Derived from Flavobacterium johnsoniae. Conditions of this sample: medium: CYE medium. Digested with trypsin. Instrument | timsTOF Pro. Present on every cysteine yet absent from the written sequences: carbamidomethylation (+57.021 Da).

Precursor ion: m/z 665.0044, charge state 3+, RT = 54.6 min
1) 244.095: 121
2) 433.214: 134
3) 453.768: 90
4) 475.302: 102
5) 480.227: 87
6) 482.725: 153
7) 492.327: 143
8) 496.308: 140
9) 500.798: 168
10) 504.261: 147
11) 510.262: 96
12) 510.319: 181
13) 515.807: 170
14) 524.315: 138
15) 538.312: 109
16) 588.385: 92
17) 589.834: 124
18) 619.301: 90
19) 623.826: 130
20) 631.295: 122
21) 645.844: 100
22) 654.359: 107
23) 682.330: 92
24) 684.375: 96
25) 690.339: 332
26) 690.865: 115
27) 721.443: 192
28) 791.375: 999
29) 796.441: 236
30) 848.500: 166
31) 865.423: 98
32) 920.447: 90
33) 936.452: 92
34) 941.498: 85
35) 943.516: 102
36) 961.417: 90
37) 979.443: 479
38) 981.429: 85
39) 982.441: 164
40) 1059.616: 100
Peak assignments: 865.423: y7 | 433.214: y7++ | 936.452: y8 | 796.441: b8 | 943.516: b9
Putative peptide: AGIRNNGIFNAYNAVENR
How sure: about even, 60%
Not ruled out: something unlisted - about even, 40%